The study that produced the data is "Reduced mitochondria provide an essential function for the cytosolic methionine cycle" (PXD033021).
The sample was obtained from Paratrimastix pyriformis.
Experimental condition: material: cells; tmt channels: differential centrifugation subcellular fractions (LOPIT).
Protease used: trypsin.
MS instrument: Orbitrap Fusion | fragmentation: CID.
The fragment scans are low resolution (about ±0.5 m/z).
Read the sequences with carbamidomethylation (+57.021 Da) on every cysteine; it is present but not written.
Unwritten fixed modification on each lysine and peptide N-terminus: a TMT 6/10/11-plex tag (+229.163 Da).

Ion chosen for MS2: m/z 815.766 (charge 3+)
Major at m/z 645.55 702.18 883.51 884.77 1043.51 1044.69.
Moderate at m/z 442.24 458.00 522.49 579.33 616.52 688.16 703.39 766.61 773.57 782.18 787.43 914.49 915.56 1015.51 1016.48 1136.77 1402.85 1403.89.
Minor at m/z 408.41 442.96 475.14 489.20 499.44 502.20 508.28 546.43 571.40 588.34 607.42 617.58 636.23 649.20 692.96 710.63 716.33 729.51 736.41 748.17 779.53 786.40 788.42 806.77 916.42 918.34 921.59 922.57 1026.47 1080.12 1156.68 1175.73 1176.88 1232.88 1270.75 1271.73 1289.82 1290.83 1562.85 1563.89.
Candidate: NTTVGIVTCGGICPGLNDVIR
Est. probability: 99%
Chemical formula: C100[13C]4H178N29[15N]O33S2; Theoretical neutral mass: 2444.2719 Da; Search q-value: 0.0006; Neutral mass: 2444.276 Da
Matched peaks: [(502.20, "y4"), (616.52, "y5"), (729.51, "y6"), (786.40, "y7"), (883.51, "y8"), (442.24, "y8^2"), (1043.51, "y9"), (522.49, "y9^2"), (1156.68, "y10"), (607.42, "y11^2"), (1270.75, "y12"), (716.33, "y13^2"), (766.61, "y14^2"), (546.43, "b3"), (914.49, "b7"), (458.00, "b7^2"), (1015.51, "b8"), (1175.73, "b9"), (1289.82, "b11"), (1402.85, "b12"), (702.18, "b12^2"), (1562.85, "b13"), (782.18, "b13^2"), (1026.47, "y9-NH3"), (692.96, "b12-H2O^2"), (787.43, "a6"), (636.23, "y12^2 or b11-H2O^2"), (645.55, "b11^2 or b4"), (617.58, "y5+i"), (1044.69, "y9+i"), (1176.88, "b9+i"), (1290.83, "b11+i"), (1563.89, "b13+i")]